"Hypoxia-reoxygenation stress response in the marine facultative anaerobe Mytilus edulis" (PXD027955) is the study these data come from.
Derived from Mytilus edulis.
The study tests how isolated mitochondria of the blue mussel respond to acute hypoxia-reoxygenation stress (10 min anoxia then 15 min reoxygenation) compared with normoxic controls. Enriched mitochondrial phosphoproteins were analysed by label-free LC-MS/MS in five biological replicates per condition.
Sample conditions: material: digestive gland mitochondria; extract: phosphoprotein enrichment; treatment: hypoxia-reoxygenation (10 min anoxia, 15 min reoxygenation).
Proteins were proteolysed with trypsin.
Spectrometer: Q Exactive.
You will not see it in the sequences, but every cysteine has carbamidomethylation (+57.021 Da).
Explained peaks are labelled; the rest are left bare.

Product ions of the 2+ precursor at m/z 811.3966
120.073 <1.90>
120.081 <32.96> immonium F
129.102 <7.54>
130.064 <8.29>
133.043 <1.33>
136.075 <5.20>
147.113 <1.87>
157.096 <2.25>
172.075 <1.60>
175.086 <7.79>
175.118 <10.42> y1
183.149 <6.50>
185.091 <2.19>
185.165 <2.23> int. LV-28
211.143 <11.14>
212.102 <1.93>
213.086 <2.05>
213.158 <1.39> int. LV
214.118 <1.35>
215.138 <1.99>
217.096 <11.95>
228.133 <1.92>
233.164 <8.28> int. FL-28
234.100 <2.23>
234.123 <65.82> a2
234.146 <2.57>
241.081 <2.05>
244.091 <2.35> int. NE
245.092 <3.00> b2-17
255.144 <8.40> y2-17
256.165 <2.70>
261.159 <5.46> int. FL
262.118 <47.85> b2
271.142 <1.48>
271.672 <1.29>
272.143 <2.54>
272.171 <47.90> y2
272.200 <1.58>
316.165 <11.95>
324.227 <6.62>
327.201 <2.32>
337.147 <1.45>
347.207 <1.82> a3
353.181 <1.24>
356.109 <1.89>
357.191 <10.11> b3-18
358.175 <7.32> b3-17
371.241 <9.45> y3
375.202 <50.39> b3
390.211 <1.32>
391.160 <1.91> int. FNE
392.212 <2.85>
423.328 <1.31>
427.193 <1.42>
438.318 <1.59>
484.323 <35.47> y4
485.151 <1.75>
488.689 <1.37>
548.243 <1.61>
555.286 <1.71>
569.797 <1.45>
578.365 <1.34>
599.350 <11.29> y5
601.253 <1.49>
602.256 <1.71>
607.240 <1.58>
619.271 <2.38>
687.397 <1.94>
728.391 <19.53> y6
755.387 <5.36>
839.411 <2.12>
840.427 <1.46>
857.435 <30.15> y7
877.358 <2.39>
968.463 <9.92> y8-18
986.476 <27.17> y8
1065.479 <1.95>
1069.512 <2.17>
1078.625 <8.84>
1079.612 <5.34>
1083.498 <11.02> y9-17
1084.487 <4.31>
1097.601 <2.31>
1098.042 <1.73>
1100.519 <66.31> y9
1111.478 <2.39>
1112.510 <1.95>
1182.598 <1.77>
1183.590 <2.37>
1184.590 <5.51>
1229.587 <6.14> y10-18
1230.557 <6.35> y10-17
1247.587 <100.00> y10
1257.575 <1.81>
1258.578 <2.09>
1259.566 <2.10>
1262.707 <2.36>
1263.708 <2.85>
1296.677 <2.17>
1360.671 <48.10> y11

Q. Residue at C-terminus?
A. Arginine, i.e. R.

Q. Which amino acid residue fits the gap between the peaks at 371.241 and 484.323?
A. Observed 113.082, residue mass 113.084, matched to leucine or isoleucine (L/I).

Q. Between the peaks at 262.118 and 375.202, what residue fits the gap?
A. The spacing comes out at 113.084. That corresponds to leucine or isoleucine (L/I), residue mass 113.084.

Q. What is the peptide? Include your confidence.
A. NFLFNEEEDLVPR, probability 99%

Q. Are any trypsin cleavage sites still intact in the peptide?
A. None.

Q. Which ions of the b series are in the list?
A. b2 and b3.

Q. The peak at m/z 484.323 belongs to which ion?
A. m/z 484.323 is assigned as y4, that is, the last 4 residues (LVPR), charge 1+.

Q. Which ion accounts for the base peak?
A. That peak, m/z 1247.587, is y10: the last 10 residues (FNEEEDLVPR), charge 1+.